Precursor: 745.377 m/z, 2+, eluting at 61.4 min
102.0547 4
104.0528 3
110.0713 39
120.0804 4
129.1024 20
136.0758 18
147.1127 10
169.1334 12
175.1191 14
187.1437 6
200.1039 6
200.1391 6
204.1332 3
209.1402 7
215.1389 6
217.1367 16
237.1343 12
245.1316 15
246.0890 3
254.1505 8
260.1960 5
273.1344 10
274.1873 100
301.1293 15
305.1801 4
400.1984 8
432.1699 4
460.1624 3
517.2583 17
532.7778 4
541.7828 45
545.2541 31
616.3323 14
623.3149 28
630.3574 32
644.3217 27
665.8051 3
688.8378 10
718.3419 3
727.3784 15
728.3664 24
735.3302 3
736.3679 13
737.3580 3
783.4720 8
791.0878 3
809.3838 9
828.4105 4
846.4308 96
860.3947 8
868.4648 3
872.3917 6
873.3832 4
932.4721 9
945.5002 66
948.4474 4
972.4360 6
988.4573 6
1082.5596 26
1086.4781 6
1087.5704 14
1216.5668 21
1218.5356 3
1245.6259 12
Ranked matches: {"LMYHVTDGALDVR": "almost certain"}
PTMs: none
Elemental formula: C65H104N18O20S
Calculated mass: 1488.7395 Da
Bonds covered: 9 of 12
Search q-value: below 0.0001
Marked peaks: immonium M 104.0528, immonium H 110.0713, immonium Y 136.0758, y(1) 175.1191, int. HV-CO 209.1402, a(2) 217.1367, int. HV 237.1343, b(2) 245.1316, int. YH-CO 273.1344, y(2) 274.1873, int. YH 301.1293, int. YHV 400.1984, int. MYH 432.1699, a(4) 517.2583, y(10)-H2O²⁺ 532.7778, y(10)²⁺ 541.7828, b(4) 545.2541, a(5) 616.3323, y(11)²⁺ 623.3149, y(6) 630.3574, b(5) 644.3217, y(12)²⁺ 688.8378, y(7)-H2O 727.3784, precursor-H2O²⁺ 736.3679, y(8) 846.4308, b(7) 860.3947, y(9) 945.5002, b(9) 988.4573, y(10) 1082.5596, b(11) 1216.5668, y(11) 1245.6259

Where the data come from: The proteins underwent trypsin digestion. The measurements used Orbitrap Exploris 480 as the mass spectrometer and HCD for fragmentation.